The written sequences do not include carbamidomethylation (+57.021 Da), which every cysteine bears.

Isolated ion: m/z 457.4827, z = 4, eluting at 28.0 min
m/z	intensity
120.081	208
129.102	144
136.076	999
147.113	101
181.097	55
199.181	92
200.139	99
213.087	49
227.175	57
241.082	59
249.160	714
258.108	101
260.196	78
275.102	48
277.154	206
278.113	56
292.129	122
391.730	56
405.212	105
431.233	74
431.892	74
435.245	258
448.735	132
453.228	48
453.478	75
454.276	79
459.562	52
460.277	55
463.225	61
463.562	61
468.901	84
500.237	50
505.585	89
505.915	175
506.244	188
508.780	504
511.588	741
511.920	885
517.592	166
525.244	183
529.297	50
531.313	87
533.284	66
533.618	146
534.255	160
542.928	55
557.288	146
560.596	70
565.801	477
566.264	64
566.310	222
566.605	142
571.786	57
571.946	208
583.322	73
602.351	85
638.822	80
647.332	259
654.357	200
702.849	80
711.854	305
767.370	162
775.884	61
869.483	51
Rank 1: LYQEYNFSKAEGHLK
Certainty: almost certain
Could also be: -
Chemical formula: C84H123N21O25 | Bond coverage: 13 of 14 | Order taken from the database: G12-H13
Peaks accounted for: F immonium = 120.08, y1-18 = 129.10, Y immonium = 136.08, y1 = 147.11, int. KA = 200.14, a2 = 249.16, int. QE = 258.11, y2 = 260.20, b2 = 277.15, int. YN = 278.11, int. YQ = 292.13, y7(2+) = 391.73, b3 = 405.21, y11(3+) = 431.89, y8(2+) = 435.25, precursor-17(4+) = 453.23, precursor-17(4+)+i = 453.48, y4 = 454.28, y9(2+) = 508.78, y13(3+) = 517.59, b4 = 534.26, y10-17(2+) = 557.29, y10(2+) = 565.80, y14(3+) = 571.95, y5 = 583.32, y11-17(2+) = 638.82, y11(2+) = 647.33, y6 = 654.36, y12-18(2+) = 702.85, y12(2+) = 711.85, y13-17(2+) = 767.37, y13(2+) = 775.88, y8 = 869.48

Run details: Sample conditions: run type: standard. Fragmentation was carried out by HCD. Material: synthetic peptides.